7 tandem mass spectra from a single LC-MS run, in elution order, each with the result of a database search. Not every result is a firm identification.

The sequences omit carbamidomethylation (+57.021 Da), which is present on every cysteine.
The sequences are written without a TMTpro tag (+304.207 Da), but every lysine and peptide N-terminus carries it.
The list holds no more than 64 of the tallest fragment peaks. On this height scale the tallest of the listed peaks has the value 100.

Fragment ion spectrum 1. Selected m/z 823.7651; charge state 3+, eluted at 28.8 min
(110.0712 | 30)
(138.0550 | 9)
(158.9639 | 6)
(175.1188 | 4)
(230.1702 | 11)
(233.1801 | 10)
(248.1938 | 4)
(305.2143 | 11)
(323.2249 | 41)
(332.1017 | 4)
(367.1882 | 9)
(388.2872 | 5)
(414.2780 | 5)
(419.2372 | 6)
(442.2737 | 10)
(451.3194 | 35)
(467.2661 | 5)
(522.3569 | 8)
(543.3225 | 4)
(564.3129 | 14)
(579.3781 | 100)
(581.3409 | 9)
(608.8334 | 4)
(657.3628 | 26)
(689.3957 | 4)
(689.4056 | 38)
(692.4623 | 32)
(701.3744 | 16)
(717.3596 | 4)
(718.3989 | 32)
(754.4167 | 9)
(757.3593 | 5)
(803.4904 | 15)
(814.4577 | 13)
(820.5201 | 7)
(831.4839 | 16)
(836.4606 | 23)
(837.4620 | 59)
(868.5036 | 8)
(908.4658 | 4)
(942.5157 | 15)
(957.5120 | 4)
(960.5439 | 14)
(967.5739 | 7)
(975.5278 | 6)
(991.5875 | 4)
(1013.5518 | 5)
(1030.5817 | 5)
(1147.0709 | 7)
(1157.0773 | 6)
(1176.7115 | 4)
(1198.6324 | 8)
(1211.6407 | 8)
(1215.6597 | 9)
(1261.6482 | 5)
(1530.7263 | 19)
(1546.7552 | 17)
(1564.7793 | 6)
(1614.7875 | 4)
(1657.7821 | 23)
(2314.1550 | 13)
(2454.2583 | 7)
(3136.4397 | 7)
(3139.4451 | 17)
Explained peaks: 451.3194 -> y1 +K, 579.3781 -> y2 +Q, 836.4606 -> y4 +PC, 442.2737 -> b1 +H, 543.3225 -> b2 +T, 657.3628 -> b3 +N, 754.4167 -> b4 +P, 414.2780 -> a1, 110.0712 -> imm. H, 305.2143 -> cleaved tag
Putative peptide: HTNPIVEN(deam)GQTHPCQK
Probability: 55%

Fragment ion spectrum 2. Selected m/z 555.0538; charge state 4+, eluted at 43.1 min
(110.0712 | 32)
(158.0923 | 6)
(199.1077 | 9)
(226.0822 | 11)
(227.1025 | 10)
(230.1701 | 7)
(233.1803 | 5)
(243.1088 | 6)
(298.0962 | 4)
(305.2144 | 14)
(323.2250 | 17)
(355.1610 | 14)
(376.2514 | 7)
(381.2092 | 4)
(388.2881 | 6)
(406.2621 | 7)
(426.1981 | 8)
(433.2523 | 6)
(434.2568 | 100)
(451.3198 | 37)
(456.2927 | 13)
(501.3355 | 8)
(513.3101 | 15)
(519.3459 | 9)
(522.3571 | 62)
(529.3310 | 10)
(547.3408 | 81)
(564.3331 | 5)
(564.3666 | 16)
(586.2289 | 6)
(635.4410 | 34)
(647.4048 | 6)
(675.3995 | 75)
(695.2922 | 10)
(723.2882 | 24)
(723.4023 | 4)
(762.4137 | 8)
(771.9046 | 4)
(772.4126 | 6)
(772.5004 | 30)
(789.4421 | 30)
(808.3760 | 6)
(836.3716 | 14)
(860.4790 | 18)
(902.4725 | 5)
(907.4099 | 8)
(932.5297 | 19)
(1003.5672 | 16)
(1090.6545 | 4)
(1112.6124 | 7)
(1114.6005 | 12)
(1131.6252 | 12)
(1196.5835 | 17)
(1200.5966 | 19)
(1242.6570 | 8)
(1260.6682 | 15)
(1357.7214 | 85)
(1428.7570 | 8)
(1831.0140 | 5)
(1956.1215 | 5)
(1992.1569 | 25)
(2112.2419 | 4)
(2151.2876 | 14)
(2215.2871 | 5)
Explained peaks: 451.3198 -> y1 +K, 522.3571 -> y2 +A, 635.4410 -> y3 +L, 772.5004 -> y4 +H, 932.5297 -> y5 +C, 1003.5672 -> y6 +A, 1131.6252 -> y7 +Q, 1260.6682 -> y8 +E, 1357.7214 -> y9 +P, 1428.7570 -> y10 +A, 771.9046 -> y11 2+ +N, 434.2568 -> b1 +E, 547.3408 -> b2 +I, 675.3995 -> b3 +Q, 789.4421 -> b4 +N, 860.4790 -> b5 +A, 1114.6005 -> y7-NH3, 1242.6570 -> y8-H2O, 529.3310 -> b2-H2O, 772.4126 -> b4-NH3, 406.2621 -> a1, 519.3459 -> a2, 647.4048 -> a3, 199.1077 -> internal PE-CO, 227.1025 -> internal PE, 243.1088 -> internal QN, 298.0962 -> internal CH, 355.1610 -> internal PEQ, 426.1981 -> internal APEQ, 586.2289 -> internal PEQAC, 723.2882 -> internal PEQACH, 110.0712 -> imm. H, 305.2144 -> cleaved tag
Putative peptide: EIQNAPEQACHLAK
Probability: 99%
Elemental formula: C83[13C]14H159N23[15N]4O29S; Mass error: -0.4 ppm; Share of listed intensity explained: 74%; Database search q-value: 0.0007; From protein: 14-3-3 protein gamma (Ywhag, P61983); Residues: 185-198; Residues whose order the peaks leave open: none

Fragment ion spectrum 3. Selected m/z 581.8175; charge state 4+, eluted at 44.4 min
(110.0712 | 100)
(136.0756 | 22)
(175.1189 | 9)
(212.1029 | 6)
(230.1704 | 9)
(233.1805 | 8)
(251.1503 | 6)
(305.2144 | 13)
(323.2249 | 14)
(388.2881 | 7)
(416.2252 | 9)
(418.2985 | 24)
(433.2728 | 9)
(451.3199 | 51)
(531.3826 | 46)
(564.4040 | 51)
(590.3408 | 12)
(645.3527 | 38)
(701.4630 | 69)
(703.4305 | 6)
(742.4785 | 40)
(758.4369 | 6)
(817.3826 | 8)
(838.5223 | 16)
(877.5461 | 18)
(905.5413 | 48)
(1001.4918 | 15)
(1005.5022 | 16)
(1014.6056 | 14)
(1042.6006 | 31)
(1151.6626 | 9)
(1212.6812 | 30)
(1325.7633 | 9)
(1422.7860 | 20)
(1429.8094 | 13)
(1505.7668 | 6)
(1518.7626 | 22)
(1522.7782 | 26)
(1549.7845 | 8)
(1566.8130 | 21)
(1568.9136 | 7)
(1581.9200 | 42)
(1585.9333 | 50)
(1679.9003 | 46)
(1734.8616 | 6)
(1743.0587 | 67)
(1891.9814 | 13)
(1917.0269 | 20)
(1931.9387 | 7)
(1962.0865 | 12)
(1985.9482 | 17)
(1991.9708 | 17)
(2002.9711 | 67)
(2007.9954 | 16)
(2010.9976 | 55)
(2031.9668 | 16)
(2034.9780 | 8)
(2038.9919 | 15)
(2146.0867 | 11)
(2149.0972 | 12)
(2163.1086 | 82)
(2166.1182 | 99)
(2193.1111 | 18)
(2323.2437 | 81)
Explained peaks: 175.1189 -> y1 +R, 416.2252 -> y4 +PGS, 1566.8130 -> y11, 1679.9003 -> y12 +L, 1891.9814 -> y14 +PD, 433.2728 -> b2 +GA, 645.3527 -> b4 +PD, 758.4369 -> b5 +L, 1549.7845 -> y11-NH3, 305.2144 -> cleaved tag
Putative peptide: GAPDLPVNQEEKPGSR and a sodium ion in place of a proton (+21.982 Da), position not fixed by the fragments
Probability: 40%

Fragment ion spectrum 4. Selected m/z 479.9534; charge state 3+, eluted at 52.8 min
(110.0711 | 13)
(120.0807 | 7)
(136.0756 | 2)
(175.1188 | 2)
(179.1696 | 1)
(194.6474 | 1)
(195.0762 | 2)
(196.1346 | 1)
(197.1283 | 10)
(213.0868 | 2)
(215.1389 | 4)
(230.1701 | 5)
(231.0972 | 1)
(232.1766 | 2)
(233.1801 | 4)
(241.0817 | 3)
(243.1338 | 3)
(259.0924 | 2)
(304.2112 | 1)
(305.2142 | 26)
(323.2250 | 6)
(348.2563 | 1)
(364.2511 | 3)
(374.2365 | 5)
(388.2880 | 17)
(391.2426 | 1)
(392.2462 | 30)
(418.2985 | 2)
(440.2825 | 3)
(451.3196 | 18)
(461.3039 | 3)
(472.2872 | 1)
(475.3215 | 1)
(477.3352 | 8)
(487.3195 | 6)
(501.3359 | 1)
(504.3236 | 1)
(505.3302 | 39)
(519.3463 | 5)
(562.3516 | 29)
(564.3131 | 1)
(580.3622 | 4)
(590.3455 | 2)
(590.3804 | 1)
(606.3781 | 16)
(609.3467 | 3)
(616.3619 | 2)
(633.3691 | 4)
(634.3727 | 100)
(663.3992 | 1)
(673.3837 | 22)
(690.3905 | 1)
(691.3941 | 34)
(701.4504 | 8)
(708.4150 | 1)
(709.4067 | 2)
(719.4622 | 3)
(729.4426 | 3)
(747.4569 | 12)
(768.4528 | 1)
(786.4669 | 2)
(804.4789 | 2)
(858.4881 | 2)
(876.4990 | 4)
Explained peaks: 451.3196 -> y1 +K, 580.3622 -> y2 +E, 691.3941 -> y3 +E(-h2o), 804.4789 -> y4 +I, 392.2462 -> b1 +S, 505.3302 -> b2 +L, 634.3727 -> b3 +E, 747.4569 -> b4 +I, 858.4881 -> b5 +E(-h2o), 562.3516 -> y2-H2O, 673.3837 -> y3-H2O, 786.4669 -> y4-H2O, 487.3195 -> b2-H2O, 616.3619 -> b3-H2O, 729.4426 -> b4-H2O, 364.2511 -> a1, 477.3352 -> a2, 606.3781 -> a3, 719.4622 -> a4, 213.0868 -> internal E(-h2o)E-CO, 215.1389 -> internal LE-CO, 241.0817 -> internal E(-h2o)E, 243.1338 -> internal LE, 305.2142 -> cleaved tag
Putative peptide: SLEIE(-h2o)EK
Probability: 50%
Other candidates: SLEIEE(-h2o)K, probability 40%

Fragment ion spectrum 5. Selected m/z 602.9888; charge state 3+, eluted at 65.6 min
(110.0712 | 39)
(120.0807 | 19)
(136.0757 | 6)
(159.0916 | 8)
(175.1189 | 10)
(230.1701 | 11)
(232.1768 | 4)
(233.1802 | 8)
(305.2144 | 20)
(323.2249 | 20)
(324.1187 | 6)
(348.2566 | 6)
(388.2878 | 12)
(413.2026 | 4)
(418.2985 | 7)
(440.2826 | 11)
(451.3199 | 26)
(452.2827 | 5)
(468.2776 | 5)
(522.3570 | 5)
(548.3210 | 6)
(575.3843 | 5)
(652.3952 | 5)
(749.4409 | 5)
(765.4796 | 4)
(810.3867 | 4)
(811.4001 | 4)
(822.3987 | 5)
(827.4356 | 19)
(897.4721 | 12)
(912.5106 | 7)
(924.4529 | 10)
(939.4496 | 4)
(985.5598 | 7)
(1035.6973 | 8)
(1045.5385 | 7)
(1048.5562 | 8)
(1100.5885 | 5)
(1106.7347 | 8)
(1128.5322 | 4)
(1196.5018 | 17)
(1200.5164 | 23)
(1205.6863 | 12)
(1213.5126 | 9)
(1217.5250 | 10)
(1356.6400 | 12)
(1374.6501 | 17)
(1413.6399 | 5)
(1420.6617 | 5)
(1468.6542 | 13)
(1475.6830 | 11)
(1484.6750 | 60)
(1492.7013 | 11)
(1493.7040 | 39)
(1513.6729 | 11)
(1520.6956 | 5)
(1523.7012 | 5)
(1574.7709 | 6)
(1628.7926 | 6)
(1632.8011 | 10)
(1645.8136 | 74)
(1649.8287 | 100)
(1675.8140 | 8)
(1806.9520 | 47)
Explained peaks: none
Putative peptide: none found

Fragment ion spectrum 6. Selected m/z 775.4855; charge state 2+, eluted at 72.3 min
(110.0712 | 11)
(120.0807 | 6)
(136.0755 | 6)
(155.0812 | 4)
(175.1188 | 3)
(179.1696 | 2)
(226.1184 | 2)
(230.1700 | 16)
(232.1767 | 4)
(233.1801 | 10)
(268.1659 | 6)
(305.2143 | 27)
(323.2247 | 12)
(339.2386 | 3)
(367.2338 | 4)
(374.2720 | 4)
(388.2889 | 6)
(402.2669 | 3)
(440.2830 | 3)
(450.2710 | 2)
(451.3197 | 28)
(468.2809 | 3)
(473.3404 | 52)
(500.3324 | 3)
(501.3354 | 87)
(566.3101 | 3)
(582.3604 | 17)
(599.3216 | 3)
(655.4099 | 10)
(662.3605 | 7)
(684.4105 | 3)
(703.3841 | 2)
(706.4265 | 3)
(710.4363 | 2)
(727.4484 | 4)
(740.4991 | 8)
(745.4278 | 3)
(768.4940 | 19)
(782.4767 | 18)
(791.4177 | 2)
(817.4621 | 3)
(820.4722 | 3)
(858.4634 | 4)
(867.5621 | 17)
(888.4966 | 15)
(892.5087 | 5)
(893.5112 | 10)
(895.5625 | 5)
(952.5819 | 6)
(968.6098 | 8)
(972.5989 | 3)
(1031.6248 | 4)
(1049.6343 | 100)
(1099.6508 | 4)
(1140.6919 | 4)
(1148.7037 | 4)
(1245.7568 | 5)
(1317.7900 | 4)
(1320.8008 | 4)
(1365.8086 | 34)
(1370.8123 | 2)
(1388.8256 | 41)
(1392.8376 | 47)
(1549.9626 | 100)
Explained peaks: 451.3197 -> y1 +K, 582.3604 -> y2 +M, 782.4767 -> y4 +VT, 895.5625 -> y5 +L, 952.5819 -> y6 +G, 1049.6343 -> y7 +P, 1148.7037 -> y8 +V, 402.2669 -> b1 +P, 501.3354 -> b2 +V, 655.4099 -> b4 +PG, 768.4940 -> b5 +L, 867.5621 -> b6 +V, 968.6098 -> b7 +T, 1099.6508 -> b8 +M, 468.2809 -> y6-NH3 2+, 1031.6248 -> y7-H2O, 374.2720 -> a1, 473.3404 -> a2, 740.4991 -> a5, 1549.9626 -> precursor, 155.0812 -> internal PG, 268.1659 -> internal PGL, 367.2338 -> internal VPGL, 599.3216 -> internal PGLVTM, 305.2143 -> cleaved tag
Putative peptide: PVPGLVTMK
Probability: 99%
Elemental formula: C59[13C]14H126N12[15N]4O17S; Mass error: +0.4 ppm; Share of listed intensity explained: 64%; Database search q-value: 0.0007; Residues whose order the peaks leave open: none

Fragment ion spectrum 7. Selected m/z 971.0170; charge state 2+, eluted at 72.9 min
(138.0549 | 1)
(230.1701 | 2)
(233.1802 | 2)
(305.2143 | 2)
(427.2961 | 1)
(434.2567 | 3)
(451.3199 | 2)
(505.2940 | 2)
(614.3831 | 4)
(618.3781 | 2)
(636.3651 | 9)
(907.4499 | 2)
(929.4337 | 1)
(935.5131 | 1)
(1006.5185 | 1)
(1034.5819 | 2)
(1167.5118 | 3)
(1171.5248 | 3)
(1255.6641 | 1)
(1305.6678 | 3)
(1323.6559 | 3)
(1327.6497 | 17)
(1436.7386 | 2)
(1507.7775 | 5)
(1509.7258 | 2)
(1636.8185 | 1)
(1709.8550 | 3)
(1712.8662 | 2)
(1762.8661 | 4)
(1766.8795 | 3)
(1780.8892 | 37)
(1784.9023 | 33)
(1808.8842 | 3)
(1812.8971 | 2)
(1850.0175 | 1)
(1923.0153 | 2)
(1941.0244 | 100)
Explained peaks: 451.3199 -> y1 +K, 614.3831 -> y2 +Y, 935.5131 -> y5 +ALD(na), 1034.5819 -> y6 +V, 1323.6559 -> y8 +CE, 1436.7386 -> y9 +I, 1507.7775 -> y10 +A, 434.2567 -> b1 +E, 505.2940 -> b2 +A, 618.3781 -> b3 +I, 907.4499 -> b5 +CE, 1006.5185 -> b6 +V, 1327.6497 -> b9 +ALD(na), 1941.0244 -> precursor, 305.2143 -> cleaved tag
Putative peptide: EAICEVALDYK with a sodium ion in place of a proton (+21.982 Da); the site is not settled
Probability: 90%
From protein: Spectrin beta chain (Sptbn1, A6JQC5); Residues: 2258-2268

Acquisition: Origin (species): Rattus norvegicus. Conditions of this sample: material: hippocampus; time: aged (70 weeks old at start); tmt mix: ethanol gavage and water gavage rats; fraction: 20. Proteolysis: trypsin. The mass spectrometer used for acquisition was Q Exactive HF.